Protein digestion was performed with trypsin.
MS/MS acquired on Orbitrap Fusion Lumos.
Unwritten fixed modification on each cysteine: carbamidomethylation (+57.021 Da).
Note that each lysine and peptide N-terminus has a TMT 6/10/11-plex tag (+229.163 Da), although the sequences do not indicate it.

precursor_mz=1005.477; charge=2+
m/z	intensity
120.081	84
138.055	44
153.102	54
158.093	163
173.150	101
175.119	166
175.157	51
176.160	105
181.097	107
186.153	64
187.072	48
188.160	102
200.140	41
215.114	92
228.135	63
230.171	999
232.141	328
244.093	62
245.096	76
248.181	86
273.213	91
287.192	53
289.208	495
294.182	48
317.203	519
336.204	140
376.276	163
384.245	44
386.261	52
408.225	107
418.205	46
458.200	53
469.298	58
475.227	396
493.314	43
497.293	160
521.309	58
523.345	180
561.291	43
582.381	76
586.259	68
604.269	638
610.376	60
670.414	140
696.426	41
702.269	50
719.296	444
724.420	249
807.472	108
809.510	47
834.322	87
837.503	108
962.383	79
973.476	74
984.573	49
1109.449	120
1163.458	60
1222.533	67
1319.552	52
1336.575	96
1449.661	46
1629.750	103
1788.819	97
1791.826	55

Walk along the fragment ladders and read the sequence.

At charge 2+, a precursor m/z of 1005.477 gives a neutral mass of 2008.939 Da.

y series (read from the C-terminus; start 19.018, water plus a proton):
y1 175.119: +156.101 = R
y2 232.141: +57.022 = G
y? 418.205: +186.064 = a gap that fits W, or A + D, or E + G (order open)
y? 475.227: +57.022 = G
y? 604.269: +129.042 = E
y? 719.296: +115.027 = D
y? 834.322: +115.026 = D
y? 962.383: +128.061 = Q
y? 1109.449: +147.066 = F
y? 1222.533: +113.084 = L/I
y? 1336.575: +114.042 = N
y? 1449.661: +113.086 = L/I
Subtract the last y ion from the whole peptide (MH+): 560.29 = unidentified residues

We read the b series from the N-terminus, starting from a proton (1.007):
b1 317.203: +316.196 = S with the terminal +229.16
b3 561.291: +244.088 = a gap that fits D + E, or M(+15.99) + P (order open)

Sequence with mass gaps: S<gap 244.088>LNLFQDDEG<gap 186.064>GR. I and L are not distinguished.

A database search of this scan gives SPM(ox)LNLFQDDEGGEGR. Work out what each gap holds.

244.088 = PM(ox) (calculated 244.088)
186.064 = GE (calculated 186.064)
Its calculated mass is 2008.936 Da, and the precursor gives 2008.939.

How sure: 99%
Fragment assignments: 175.119 y1+ | 232.141 y2+ | 418.205 y4+ | 475.227 y5+ | 604.269 y6+ | 719.296 y7+ | 834.322 y8+ | 962.383 y9+ | 1109.449 y10+ | 1222.533 y11+ | 1336.575 y12+ | 1449.661 y13+ | 317.203 b1+ | 561.291 b3+ | 158.093 y1-NH3+ | 215.114 y2-NH3+ | 458.200 y5-NH3+ | 586.259 y6-H2O+ | 702.269 y7-NH3+ | 1319.552 y12-NH3+ | 1629.750 y15-CH4SO+ | 497.293 b3-CH4SO+ | 610.376 b4-CH4SO+ | 724.420 b5-CH4SO+ | 837.503 b6-CH4SO+ | 984.573 b7-CH4SO+ | 289.208 a1+ | 386.261 a2+ | 973.476 prec-CH4SO++ | 187.072 int EG | 200.140 int LN-CO | 228.135 int LN | 244.093 int QD | 245.096 int PM(ox) | 120.081 imm. F | 230.171 cleaved tag